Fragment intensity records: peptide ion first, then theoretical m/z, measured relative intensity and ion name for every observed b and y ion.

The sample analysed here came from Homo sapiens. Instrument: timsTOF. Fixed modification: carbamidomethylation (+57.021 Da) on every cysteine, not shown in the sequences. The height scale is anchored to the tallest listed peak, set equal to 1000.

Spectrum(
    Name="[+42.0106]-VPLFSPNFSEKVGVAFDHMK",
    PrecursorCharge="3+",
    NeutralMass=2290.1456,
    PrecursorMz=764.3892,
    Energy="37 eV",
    peak_list=[(683.376, 797, "b6"), (772.411, 464, "b14 2+"), (970.472, 1000, "y17 2+"), (1027.014, 884, "y18 2+"), (1031.520, 493, "b9")]
)

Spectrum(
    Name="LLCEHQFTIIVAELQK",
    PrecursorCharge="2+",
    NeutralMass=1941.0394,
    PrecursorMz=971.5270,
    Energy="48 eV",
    peak_list=[(275.171, 276, "y2"), (387.206, 322, "b3"), (388.255, 379, "y3"), (517.298, 558, "y4"), (588.335, 322, "y5"), (653.308, 437, "b5"), (687.404, 1000, "y6"), (781.366, 374, "b6"), (800.488, 425, "y7"), (913.572, 638, "y8"), (928.435, 339, "b7"), (1014.619, 236, "y9"), (1029.482, 253, "b8"), (1142.566, 270, "b9"), (1161.688, 126, "y10"), (1255.650, 63, "b10"), (1289.746, 264, "y11"), (1354.719, 126, "b11")]
)

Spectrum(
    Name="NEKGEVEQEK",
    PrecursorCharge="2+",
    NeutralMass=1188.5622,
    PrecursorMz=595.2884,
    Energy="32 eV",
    peak_list=[(404.214, 1000, "y3"), (533.257, 314, "y4"), (558.252, 314, "b5"), (632.325, 549, "y5"), (657.320, 392, "b6"), (786.363, 382, "b7"), (818.389, 735, "y7"), (946.484, 814, "y8")]
)